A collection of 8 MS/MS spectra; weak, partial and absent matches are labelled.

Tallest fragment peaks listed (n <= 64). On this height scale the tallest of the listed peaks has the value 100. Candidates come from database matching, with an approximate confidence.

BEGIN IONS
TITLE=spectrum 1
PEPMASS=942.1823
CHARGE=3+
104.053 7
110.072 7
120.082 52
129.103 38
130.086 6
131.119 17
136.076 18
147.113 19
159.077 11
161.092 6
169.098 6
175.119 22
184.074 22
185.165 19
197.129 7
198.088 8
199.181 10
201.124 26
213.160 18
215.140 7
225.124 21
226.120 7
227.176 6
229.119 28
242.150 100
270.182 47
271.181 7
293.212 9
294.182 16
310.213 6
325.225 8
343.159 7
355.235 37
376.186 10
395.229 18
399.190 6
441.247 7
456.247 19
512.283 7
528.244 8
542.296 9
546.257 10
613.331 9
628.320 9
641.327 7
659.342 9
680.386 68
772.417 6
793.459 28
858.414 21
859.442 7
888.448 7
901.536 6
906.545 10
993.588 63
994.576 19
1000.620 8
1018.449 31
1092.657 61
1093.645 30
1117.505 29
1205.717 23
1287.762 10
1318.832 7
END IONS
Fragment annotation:
  147.11 y(1) +K
  294.18 y(2) +F
  395.23 y(3) +T
  542.30 y(4) +F
  613.33 y(5) +A
  858.41 y(8) +GGM
  1018.45 y(9) +C(+57.02)
  1117.51 y(10) +V
  242.15 b(2) +IQ
  355.24 b(3) +L
  129.10 y(1)-H2O
  130.09 y(1)-NH3
  225.12 b(2)-NH3
  343.16 int IDN
  456.25 int LIDN
  104.05 M immonium
  120.08 F immonium
Best candidate: IQLIDNLLDKVNTLIVC(+57.02)GGMAFTFK at M+1 (prob. 80%); IQLIDNLLDKVN(+0.98)TLIVC(+57.02)GGMAFTFK (prob. 5%); something else (prob. 15%)
Source protein: Phosphoglycerate kinase (pgk-1, P38667); Protein positions: 221-245; Measured neutral mass: 2823.525 Da (M+1 peak)

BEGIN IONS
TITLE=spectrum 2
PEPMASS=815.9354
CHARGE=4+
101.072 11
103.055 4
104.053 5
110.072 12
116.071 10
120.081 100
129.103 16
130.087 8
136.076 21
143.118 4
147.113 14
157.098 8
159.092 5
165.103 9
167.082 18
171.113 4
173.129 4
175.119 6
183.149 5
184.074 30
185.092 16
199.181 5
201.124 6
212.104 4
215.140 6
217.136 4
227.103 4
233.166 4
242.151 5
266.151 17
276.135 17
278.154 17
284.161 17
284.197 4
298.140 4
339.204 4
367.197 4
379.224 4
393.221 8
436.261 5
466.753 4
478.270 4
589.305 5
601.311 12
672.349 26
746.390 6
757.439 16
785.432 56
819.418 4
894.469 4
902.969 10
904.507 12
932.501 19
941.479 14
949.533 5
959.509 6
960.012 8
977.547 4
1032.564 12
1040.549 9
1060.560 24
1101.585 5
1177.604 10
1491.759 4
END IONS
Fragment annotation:
  147.11 y(1) +K
  278.15 y(2) +M
  478.27 y(4) +SI
  941.48 y(8)
  1040.55 y(9) +V
  1177.60 y(10) +H
  589.31 y(10)^2+
  1491.76 y(14)
  746.39 y(14)^2+
  902.97 y(17)^2+ +GLE(+14.02)
  959.51 y(18)^2+ +L
  601.31 b(5)
  672.35 b(6) +A
  785.43 b(7) +L
  393.22 b(7)^2+
  932.50 b(8) +F
  466.75 b(8)^2+
  1060.56 b(9) +Q
  129.10 y(1)-H2O
  130.09 y(1)-NH3
  757.44 a(7)
  904.51 a(8)
  1032.56 a(9)
  143.12 int LG-CO
  157.10 int PS-CO
  167.08 int PS-H2O
  171.11 int LG
  173.13 int VT-CO
  185.09 int PS
  201.12 int VT
  227.10 int PE
  266.15 int PSV-H2O
  276.14 int FQ
  284.16 int PSV
  284.20 int LGL
  298.14 int APE
  101.07 Q immonium
  104.05 M immonium
  110.07 H immonium
  120.08 F immonium
  960.01 y(18)^2+ iso1
Best candidate: FRAPEALFQPSVLGLE(+14.02)SGGIHVTTFNSIMK (prob. 40%); something else (prob. 60%)
Measured neutral mass: 3259.712 Da

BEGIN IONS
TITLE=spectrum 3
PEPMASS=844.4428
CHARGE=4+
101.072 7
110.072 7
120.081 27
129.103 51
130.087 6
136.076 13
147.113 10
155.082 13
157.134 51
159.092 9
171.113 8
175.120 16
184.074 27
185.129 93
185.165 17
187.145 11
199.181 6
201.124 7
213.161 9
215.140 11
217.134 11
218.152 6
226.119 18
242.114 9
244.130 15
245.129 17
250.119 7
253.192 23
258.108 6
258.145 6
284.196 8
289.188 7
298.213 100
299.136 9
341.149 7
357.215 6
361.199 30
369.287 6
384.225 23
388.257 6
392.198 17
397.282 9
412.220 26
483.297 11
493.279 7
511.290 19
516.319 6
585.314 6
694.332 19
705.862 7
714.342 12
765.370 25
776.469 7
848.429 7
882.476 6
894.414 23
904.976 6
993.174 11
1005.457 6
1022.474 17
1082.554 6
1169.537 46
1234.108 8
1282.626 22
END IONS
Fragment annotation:
  175.12 y(1) +R
  361.20 y(2) +W
  694.33 y(5) +GFE
  765.37 y(6) +A
  894.41 y(7) +E
  1022.47 y(8) +Q
  1169.54 y(9) +F
  1282.63 y(10) +I
  705.86 y(11)^2+ +K
  848.43 y(14)^2+ +GLD
  1234.11 y(21)^2+
  185.13 b(2) +AL
  298.21 b(3) +I
  397.28 b(4) +V
  157.13 a(2)
  369.29 a(4)
  155.08 int PG
  171.11 int GL
  185.17 int IV-CO
  213.16 int IV
  242.11 int PGS
  244.13 int KD
  258.11 int QE
  258.15 int SGL
  299.14 int PGSG
  357.22 int LDK
  412.22 int PGSGL
  511.29 int PGSGLV
  101.07 Q immonium
  120.08 F immonium
  159.09 W immonium
Best candidate: ALIVPGSGLVKDQAEAEGLDKIFQEAGFEWR at M+1 (prob. 90%)
Formula: C153H237N39O47; Explained intensity: 63%; Backbone bonds with an ion: 14 of 30; Source protein: 3-isopropylmalate dehydratase (leu-2, Q7RZ87); Protein positions: 388-418; Measured neutral mass: 3373.742 Da (M+1 peak)

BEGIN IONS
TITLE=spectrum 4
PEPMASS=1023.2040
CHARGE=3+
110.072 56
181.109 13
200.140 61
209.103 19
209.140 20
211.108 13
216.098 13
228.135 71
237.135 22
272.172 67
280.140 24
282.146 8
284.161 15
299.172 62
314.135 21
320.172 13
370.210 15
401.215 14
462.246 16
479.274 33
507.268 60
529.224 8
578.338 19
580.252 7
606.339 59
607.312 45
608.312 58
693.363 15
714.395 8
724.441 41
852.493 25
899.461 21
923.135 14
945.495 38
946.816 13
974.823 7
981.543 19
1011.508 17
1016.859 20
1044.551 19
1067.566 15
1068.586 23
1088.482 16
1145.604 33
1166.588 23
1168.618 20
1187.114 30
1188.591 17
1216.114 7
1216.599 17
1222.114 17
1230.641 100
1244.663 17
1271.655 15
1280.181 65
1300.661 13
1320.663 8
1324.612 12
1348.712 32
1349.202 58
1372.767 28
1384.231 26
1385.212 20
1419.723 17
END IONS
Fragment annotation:
  945.50 y(8)
  1044.55 y(9) +V
  1145.60 y(10) +T
  1244.66 y(11) +V
  1372.77 y(12) +K
  1187.11 y(21)^2+
  1230.64 y(22)^2+ +S
  1280.18 y(23)^2+ +V
  1348.71 y(24)^2+ +H
  1384.23 y(25)^2+ +A
  1419.72 y(26)^2+ +A
  228.14 b(2) +NL
  299.17 b(3) +A
  370.21 b(4) +A
  507.27 b(5) +H
  606.34 b(6) +V
  693.36 b(7) +S
  1011.51 b(19)^2+
  1222.11 y(22)-NH3^2+
  1271.66 y(23)-NH3^2+
  211.11 b(2)-NH3
  282.15 b(3)-NH3
  200.14 a(2)
  479.27 a(5)
  578.34 a(6)
  1016.86 precursor-NH3^3+
  181.11 int AH-CO
  209.10 int AH
  209.14 int HV-CO
  237.14 int HV
  280.14 int AAH
  284.16 int VSP
  110.07 H immonium
  1349.20 y(24)^2+ iso1
Best candidate: NLAAHVSPAFRVEEGDKVTVGQC(+57.02)RPLSK at M+2 (prob. 90%)
Formula: C132H217N41O41S; Explained intensity: 65%; Backbone bonds with an ion: 11 of 27; Source protein: 40S ribosomal protein S11 (NCU03102, Q7SFZ2); Protein positions: 111-138; Measured neutral mass: 3066.590 Da (M+2 peak)

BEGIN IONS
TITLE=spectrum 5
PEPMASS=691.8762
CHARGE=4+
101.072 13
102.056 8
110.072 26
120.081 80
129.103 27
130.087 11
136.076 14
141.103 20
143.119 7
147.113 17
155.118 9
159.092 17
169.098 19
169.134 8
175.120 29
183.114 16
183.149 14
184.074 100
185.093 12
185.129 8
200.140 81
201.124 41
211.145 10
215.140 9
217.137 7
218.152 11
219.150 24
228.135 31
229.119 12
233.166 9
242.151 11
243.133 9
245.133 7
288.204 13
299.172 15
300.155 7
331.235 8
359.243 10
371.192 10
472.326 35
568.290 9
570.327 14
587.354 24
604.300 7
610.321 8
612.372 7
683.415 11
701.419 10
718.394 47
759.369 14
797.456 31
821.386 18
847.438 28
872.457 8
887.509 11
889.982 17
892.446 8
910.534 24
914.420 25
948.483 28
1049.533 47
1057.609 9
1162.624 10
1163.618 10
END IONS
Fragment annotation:
  147.11 y(1) +K
  218.15 y(2) +A
  331.24 y(3) +L
  701.42 y(7)
  887.51 y(8) +W
  1057.61 y(10) +GI
  889.98 y(17)^2+
  245.13 b(2) +LM
  759.37 b(7)
  872.46 b(8) +I
  129.10 y(1)-H2O
  130.09 y(1)-NH3
  200.14 y(2)-H2O
  201.12 y(2)-NH3
  683.42 y(7)-H2O
  217.14 a(2)
  101.07 Q immonium
  102.06 E immonium
  110.07 H immonium
  159.09 W immonium
Best candidate: LMSQLEGIIPALESSHGIWGALELAK at M+1 (prob. 90%)
Formula: C125H203N31O37S; Explained intensity: 29%; Backbone bonds with an ion: 10 of 25; Source protein: Tryptophan synthase (trp-3, P13228); Protein positions: 643-668; Measured neutral mass: 2763.476 Da (M+1 peak)

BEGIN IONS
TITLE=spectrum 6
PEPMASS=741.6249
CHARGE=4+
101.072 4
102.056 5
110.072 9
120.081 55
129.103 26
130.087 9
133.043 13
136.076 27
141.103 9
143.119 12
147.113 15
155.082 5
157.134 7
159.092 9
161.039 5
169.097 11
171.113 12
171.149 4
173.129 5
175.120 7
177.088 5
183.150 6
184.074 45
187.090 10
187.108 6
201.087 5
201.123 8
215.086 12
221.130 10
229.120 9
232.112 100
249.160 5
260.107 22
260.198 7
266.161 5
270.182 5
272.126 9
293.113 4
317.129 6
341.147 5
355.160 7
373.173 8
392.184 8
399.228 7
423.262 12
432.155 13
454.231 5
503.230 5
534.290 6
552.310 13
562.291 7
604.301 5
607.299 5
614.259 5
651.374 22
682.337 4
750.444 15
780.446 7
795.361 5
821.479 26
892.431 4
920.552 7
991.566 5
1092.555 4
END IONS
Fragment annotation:
  147.11 y(1) +K
  260.20 y(2) +I
  423.26 y(3) +Y
  552.31 y(4) +E
  651.37 y(5) +V
  750.44 y(6) +V
  821.48 y(7) +A
  920.55 y(8) +V
  260.11 b(2) +C(+57.02)V
  317.13 b(3) +G
  432.16 b(4) +D
  129.10 y(1)-H2O
  130.09 y(1)-NH3
  534.29 y(4)-H2O
  614.26 b(6)-H2O
  133.04 a(1)
  232.11 a(2)
  143.12 int AV-CO
  155.08 int GP
  171.11 int AV
  173.13 int VT-CO
  201.09 int AE
  201.12 int VT
  229.12 int VE
  266.16 int HK
  270.18 int VAV
  272.13 int VGD
  293.11 int EY
  373.17 int GDVT
  392.18 int VEY
  399.23 int AVVE
  102.06 E immonium
  110.07 H immonium
  120.08 F immonium
  136.08 Y immonium
Best candidate: C(+57.02)VGDVTFGPMLAHKAEEEAVAVVEYIK at M+1 (prob. 99%)
Formula: C132H208N32O41S2; Explained intensity: 70%; Backbone bonds with an ion: 11 of 26; Source protein: Dihydrolipoyl dehydrogenase (NCU02407, Q7S477); Protein positions: 348-374; Measured neutral mass: 2962.470 Da (M+1 peak)

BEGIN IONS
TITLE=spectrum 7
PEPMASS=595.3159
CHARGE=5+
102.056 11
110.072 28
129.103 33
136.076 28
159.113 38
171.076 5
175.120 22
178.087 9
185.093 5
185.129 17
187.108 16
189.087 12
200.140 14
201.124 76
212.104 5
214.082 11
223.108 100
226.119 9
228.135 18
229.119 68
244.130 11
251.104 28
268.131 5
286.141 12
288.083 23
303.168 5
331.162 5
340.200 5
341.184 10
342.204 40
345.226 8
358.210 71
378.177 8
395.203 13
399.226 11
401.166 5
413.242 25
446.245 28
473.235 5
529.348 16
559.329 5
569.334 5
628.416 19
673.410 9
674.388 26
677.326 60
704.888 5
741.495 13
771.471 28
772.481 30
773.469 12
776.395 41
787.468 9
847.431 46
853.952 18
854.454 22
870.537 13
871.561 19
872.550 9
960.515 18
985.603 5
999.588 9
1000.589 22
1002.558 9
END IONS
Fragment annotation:
  175.12 y(1) +R
  673.41 y(5)
  772.48 y(6) +V
  871.56 y(7) +V
  1000.59 y(8) +E
  569.33 y(9)^2+ +H
  704.89 y(12)^2+ +PSS
  853.95 y(15)^2+ +PSN
  251.10 b(2) +SY
  200.14 y(3)-NH3^2+
  223.11 a(2)
  226.12 int SGV-H2O
  244.13 int SGV
  331.16 int VSSG
  341.18 int DKP
  399.23 int EVVA
  102.06 E immonium
  110.07 H immonium
  136.08 Y immonium
  854.45 y(15)^2+ iso1
Best candidate: SYVSSGVINLDKPSNPSSHEVVAWIKR at M+3 (prob. 70%); SYVSSGVIN(+0.98)LDKPSNPSSHEVVAWIKR at M+2 (prob. 15%); something else (prob. 15%)
Source protein: H/ACA ribonucleoprotein complex subunit CBF5 (NCU01290, Q1K6T3); Protein positions: 56-82; Measured neutral mass: 2971.543 Da (M+3 peak)

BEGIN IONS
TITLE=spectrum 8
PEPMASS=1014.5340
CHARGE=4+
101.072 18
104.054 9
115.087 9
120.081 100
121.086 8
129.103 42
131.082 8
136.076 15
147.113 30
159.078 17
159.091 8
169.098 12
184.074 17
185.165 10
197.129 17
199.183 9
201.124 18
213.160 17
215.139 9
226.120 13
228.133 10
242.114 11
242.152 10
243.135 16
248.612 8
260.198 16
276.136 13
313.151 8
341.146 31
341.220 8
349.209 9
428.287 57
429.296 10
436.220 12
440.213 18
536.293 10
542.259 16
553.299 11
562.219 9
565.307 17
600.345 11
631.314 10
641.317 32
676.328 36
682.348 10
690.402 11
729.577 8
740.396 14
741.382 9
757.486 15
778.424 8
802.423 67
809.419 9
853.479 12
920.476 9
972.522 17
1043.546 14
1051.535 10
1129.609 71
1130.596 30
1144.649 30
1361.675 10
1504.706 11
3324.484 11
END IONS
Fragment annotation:
  147.11 y(1) +K
  349.21 y(3) +TT
  690.40 y(6) +LEV
  1129.61 y(10)
  565.31 y(10)^2+
  1361.68 y(12) +TM
  972.52 y(18)^2+
  1130.60 y(21)^2+ +STQ
  676.33 b(6)
  129.10 y(1)-H2O
  313.15 int PQS
  341.15 int PQD
  440.21 int PQDV
  542.26 int PQSTQ
  553.30 int PQDVL
  101.07 Q immonium
  104.05 M immonium
  120.08 F immonium
  136.08 Y immonium
  121.09 F immonium iso1
Best candidate: GFTEQIYDIFQLLPQSTQVVLLSATMPQDVLEVTTK at M+2 (prob. 55%); something else (prob. 45%)
Measured neutral mass: 4054.107 Da (M+2 peak)

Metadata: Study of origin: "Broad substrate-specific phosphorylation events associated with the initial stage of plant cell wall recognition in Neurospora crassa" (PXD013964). Organism of origin: Neurospora crassa. Sample conditions: strain: FGSC 2489; genotype: wild type; medium: Vogel's salts, pre-grown on 2% sucrose; treatment: D-xylose; dose: 2 mM; time: 2 minute. The peptides result from digestion with trypsin. Instrument: Q Exactive.